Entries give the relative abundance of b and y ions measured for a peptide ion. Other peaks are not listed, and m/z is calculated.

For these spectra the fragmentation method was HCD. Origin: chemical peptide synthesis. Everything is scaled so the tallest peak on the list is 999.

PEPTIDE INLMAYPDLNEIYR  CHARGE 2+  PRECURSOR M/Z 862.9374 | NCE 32
mass=175.119;height=50 "y1"
mass=228.134;height=589 "b2"
mass=338.182;height=30 "y2"
mass=341.218;height=300 "b3"
mass=451.266;height=30 "y3"
mass=472.259;height=20 "b4"
mass=510.261;height=40 "y8^2+"
mass=543.296;height=30 "b5"
mass=580.309;height=20 "y4"
mass=591.793;height=10 "y9^2+"
mass=694.352;height=30 "y5"
mass=706.359;height=20 "b6"
mass=807.436;height=260 "y6"
mass=922.463;height=60 "y7"
mass=1019.516;height=999 "y8"
mass=1182.579;height=400 "y9"
mass=1253.616;height=400 "y10"
mass=1384.657;height=190 "y11"
mass=1497.741;height=60 "y12"
mass=1611.784;height=10 "y13"

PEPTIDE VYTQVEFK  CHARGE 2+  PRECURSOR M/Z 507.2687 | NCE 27
mass=147.113;height=30 "y1"
mass=263.139;height=230 "b2"
mass=294.181;height=130 "y2"
mass=364.187;height=30 "b3"
mass=376.203;height=30 "y6^2+"
mass=423.224;height=60 "y3"
mass=457.735;height=40 "y7^2+"
mass=492.245;height=10 "b4"
mass=522.292;height=110 "y4"
mass=650.351;height=110 "y5"
mass=751.398;height=999 "y6"
mass=914.462;height=260 "y7"

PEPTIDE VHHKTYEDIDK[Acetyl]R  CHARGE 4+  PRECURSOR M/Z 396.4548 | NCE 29
mass=173.116;height=20 "y2^2+"
mass=175.119;height=210 "y1"
mass=230.629;height=40 "y3^2+"
mass=237.135;height=410 "b2"
mass=251.648;height=20 "b4^2+"
mass=337.495;height=20 "b8^3+"
mass=345.224;height=999 "y2"
mass=374.194;height=80 "b3"
mass=383.703;height=40 "b6^2+"
mass=448.225;height=110 "b7^2+"
mass=460.251;height=989 "y3"
mass=470.233;height=120 "b11^3+"
mass=502.288;height=50 "b4"
mass=505.738;height=559 "b8^2+"
mass=562.280;height=20 "b9^2+"
mass=573.336;height=40 "y4"
mass=603.336;height=10 "b5"
mass=688.362;height=20 "y5"
mass=895.442;height=20 "b7"
mass=1010.469;height=20 "b8"

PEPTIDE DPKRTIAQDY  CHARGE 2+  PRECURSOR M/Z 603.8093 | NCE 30
mass=182.081;height=60 "y1"
mass=213.087;height=10 "b2"
mass=297.108;height=90 "y2"
mass=425.167;height=30 "y3"
mass=455.759;height=420 "b8^2+"
mass=496.204;height=20 "y4"
mass=497.769;height=20 "y8^2+"
mass=513.272;height=140 "b9^2+"
mass=546.296;height=999 "y9^2+"
mass=711.415;height=40 "b6"
mass=782.452;height=40 "b7"
mass=866.437;height=30 "y7"
mass=910.510;height=50 "b8"
mass=994.532;height=10 "y8"
mass=1025.537;height=20 "b9"

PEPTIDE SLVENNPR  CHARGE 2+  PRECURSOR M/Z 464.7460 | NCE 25
mass=201.123;height=699 "b2"
mass=272.172;height=90 "y2"
mass=300.192;height=120 "b3"
mass=364.688;height=310 "y6^2+"
mass=386.215;height=50 "y3"
mass=421.230;height=30 "y7^2+"
mass=429.234;height=20 "b4"
mass=500.258;height=290 "y4"
mass=629.300;height=709 "y5"
mass=728.369;height=999 "y6"

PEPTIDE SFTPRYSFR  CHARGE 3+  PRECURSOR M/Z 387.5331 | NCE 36
mass=175.119;height=799 "y1"
mass=235.108;height=237 "b2"
mass=322.187;height=137 "y2"
mass=336.155;height=12 "b3"
mass=364.696;height=87 "y5^2+"
mass=409.219;height=387 "y3"
mass=413.222;height=986 "y6^2+"
mass=463.746;height=337 "y7^2+"
mass=537.280;height=150 "y8^2+"
mass=572.283;height=999 "y4"
mass=752.373;height=50 "b6"

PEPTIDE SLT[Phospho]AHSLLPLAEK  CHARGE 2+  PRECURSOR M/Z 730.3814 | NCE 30
mass=147.113;height=440 "y1"
mass=201.123;height=170 "b2"
mass=276.155;height=300 "y2"
mass=347.193;height=330 "y3"
mass=460.277;height=80 "y4"
mass=500.747;height=90 "b9^2+"
mass=504.298;height=490 "y9^2+"
mass=539.816;height=220 "y10^2+"
mass=557.329;height=999 "y5"
mass=590.233;height=210 "b5"
mass=670.413;height=310 "y6"
mass=686.865;height=130 "y12^2+"
mass=783.497;height=250 "y7"
mass=790.349;height=150 "b7"
mass=870.529;height=929 "y8"
mass=903.434;height=330 "b8"
mass=1007.588;height=799 "y9"
mass=1113.570;height=70 "b10"
mass=1184.608;height=60 "b11"

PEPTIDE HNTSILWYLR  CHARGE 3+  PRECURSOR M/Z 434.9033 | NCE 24
mass=175.119;height=80 "y1"
mass=226.137;height=10 "y3^2+"
mass=252.109;height=50 "b2"
mass=288.203;height=90 "y2"
mass=319.176;height=60 "y4^2+"
mass=353.157;height=50 "b3"
mass=375.719;height=70 "y5^2+"
mass=426.722;height=10 "b7^2+"
mass=440.189;height=250 "b4"
mass=451.266;height=569 "y3"
mass=553.273;height=589 "b5"
mass=637.346;height=999 "y4"
mass=666.357;height=290 "b6"
mass=750.430;height=220 "y5"
mass=852.436;height=30 "b7"